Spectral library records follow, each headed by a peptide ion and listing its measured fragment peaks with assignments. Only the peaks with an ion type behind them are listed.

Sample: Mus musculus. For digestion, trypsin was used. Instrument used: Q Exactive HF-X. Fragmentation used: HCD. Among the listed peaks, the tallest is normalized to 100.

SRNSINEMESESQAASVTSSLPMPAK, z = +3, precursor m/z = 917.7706
189.087 3 int(TS)
198.087 3 int(SQ-H2O)
199.072 12 int(ES-H2O)
216.098 17 int(SQ)
217.082 10 int(ES)
228.135 8 int(IN)
244.092 10 int(NE)
287.136 10 int(SQA)
297.192 9 y3-H2O
315.203 85 y3
357.178 5 int(INE)
397.192 6 int(PMPA)
432.174 5 int(SESQ)
445.214 4 b4
446.242 7 y4
504.178 5 int(NEME)
531.238 4 b9^2+
543.296 94 y5
558.302 21 b5
630.770 6 b11-NH3^2+
639.274 6 b11^2+
656.385 12 y6
672.350 13 b6
673.789 6 b12-H2O^2+
682.796 7 b12^2+
743.415 20 y7
746.822 10 b13^2+
773.332 9 b14-H2O^2+
773.834 11 b14-NH3^2+
782.337 27 b14^2+
801.385 33 b7
830.446 35 y8
852.361 10 b16-H2O^2+
931.491 100 y9
1030.563 27 y10
1061.468 40 b9
1117.593 69 y11
1148.497 17 b10
1188.629 58 y12
1259.675 30 y13
1277.542 30 b11
1346.570 5 b12-H2O
1347.585 6 b12-H2O iso1
1364.578 17 b12
1474.750 8 y15
1492.635 13 b13
1563.687 10 b14
1634.711 10 b15
Probability: 99%

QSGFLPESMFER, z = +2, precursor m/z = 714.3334
120.081 100 F immonium
175.119 39 y1
216.099 10 b2
402.178 6 b4-H2O
403.163 6 b4-NH3
420.189 5 b4
448.204 6 y7^2+
669.296 8 y5
705.332 10 parent-H2O^2+
705.818 8 parent-NH3^2+
895.397 53 y7
1008.473 9 y8
1212.578 7 y10
1299.614 4 y11
Probability: 99%

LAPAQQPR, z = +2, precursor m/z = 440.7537
70.066 87 P immonium
84.045 16 Q-NH3 immonium
86.097 77 L/I immonium
157.134 37 a2
175.119 37 y1
272.170 12 y2
340.178 4 y6-NH3^2+
348.693 100 y6^2+
384.211 5 y7^2+
400.232 10 y3
528.289 33 y4
599.327 41 y5
696.378 39 y6
Probability: 99%

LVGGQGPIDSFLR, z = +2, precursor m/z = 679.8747
120.081 51 F immonium
175.119 27 y1
185.165 100 a2
213.160 36 b2
243.109 15 int(GGQ)
300.131 6 int(GGQG)
342.179 7 int(VGGQ)
424.236 8 y7^2+
435.273 7 y3
507.771 4 y9-H2O^2+
522.306 25 y4
637.331 16 y5
847.469 33 y7
887.462 3 y8-NH3
904.489 57 y8
1015.518 5 y9-NH3
1032.541 6 y9
1089.570 8 y10
1128.578 2 y11-H2O
1129.556 5 y11-NH3
1146.590 64 y11
1245.649 3 y12
Probability: 99%

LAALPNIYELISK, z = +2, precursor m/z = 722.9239
129.103 26 y1-H2O
136.076 19 Y immonium
157.134 27 a2
185.129 70 b2
211.144 11 int(LP)
212.103 13 int(PN)
256.166 100 b3
325.188 12 int(LPN)
341.256 11 a4
347.230 3 y3
369.251 4 b4
406.198 3 int(IYE)
460.313 4 y4
488.250 2 int(PNIY)
538.804 15 y9^2+
589.367 4 y5
617.295 9 int(PNIYE)
730.378 15 int(PNIYEL)
752.424 8 y6
865.510 3 y7
979.553 5 y8
1076.599 48 y9
1189.678 2 y10
1190.682 2 y10 iso1
1260.727 4 y11
1331.751 1 y12
Probability: 99%